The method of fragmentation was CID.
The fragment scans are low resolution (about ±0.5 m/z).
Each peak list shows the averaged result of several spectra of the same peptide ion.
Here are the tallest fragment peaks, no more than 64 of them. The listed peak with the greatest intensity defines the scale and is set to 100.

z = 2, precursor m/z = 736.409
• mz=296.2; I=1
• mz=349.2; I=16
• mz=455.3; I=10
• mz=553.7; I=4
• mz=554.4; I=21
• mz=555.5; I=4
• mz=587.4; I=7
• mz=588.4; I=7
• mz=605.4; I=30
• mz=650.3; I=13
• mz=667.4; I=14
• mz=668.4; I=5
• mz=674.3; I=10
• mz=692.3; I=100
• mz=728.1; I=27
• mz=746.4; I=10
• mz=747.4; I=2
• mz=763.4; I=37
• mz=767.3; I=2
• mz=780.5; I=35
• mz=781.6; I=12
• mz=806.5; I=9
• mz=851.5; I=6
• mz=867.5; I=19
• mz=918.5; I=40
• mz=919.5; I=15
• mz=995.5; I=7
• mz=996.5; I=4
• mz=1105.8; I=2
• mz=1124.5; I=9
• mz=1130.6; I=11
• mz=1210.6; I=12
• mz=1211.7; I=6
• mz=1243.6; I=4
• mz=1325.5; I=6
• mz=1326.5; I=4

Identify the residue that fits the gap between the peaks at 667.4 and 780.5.
The gap is 113.1, which matches leucine or isoleucine (L/I), residue mass 113.1.

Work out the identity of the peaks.
349.2 y3 +SDK
605.4 y5 +QQ
692.3 y6 +S
918.5 y8 +LL
1130.6 y10 +LV
1243.6 y11 +L
455.3 b4
554.4 b5 +V
667.4 b6 +L
780.5 b7 +L
867.5 b8 +S
995.5 b9 +Q
1210.6 b11 +QS
674.3 y6-18
650.3 b6-17
763.4 b7-17
1105.8 b10-18
555.5 b5 M+1
668.4 b6 M+1
781.6 b7 M+1
919.5 y8 M+1
996.5 b9 M+1
1211.7 b11 M+1

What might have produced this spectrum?
NNLLVLLSQQSDK (high)

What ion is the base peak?
Peak at m/z 692.3, assigned y6: the last 6 residues (SQQSDK), charge 1+.

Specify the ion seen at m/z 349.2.
The identity of the m/z 349.2 peak is y3: the last 3 residues (SDK), charge 1+.

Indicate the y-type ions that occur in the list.
y3, y5, y6, y8, y10 and y11.

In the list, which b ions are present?
b4, b5, b6, b7, b8, b9 and b11.